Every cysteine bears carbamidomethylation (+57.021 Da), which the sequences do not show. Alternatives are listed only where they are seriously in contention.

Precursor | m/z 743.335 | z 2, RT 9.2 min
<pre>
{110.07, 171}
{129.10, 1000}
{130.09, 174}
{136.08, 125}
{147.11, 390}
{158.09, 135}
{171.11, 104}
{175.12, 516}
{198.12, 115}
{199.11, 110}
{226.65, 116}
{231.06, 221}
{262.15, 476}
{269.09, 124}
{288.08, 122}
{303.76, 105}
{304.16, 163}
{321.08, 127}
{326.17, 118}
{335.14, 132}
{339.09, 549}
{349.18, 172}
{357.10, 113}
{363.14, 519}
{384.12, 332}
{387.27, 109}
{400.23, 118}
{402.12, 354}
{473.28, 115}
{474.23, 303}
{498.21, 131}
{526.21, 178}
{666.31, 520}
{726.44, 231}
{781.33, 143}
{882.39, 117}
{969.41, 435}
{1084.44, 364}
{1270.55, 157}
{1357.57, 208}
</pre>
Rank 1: KSSVDSTDSTESSR [firm, 99%]
Molecular formula: C56H96N18O29; Calculated mass: 1484.6591 Da; Bonds covered: 10 of 13; Observed mass: 1484.655 Da
Assigned peaks: 175.12 [y1 +R]; 262.15 [y2 +S]; 349.18 [y3 +S]; 666.31 [y6 +STE]; 781.33 [y7 +D]; 882.39 [y8 +T]; 969.41 [y9 +S]; 1084.44 [y10 +D]; 1270.55 [y12 +SV]; 1357.57 [y13 +S]; 158.09 [y1-NH3]; 198.12 [b2-H2O]; 199.11 [b2-NH3]

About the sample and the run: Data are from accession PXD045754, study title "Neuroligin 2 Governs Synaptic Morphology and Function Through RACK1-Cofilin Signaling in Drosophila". This sample is of Drosophila melanogaster origin. Sample conditions: extract: affinity pull-down. The proteins were cleaved with trypsin. Mass spectrometer Q Exactive, fragmentation HCD.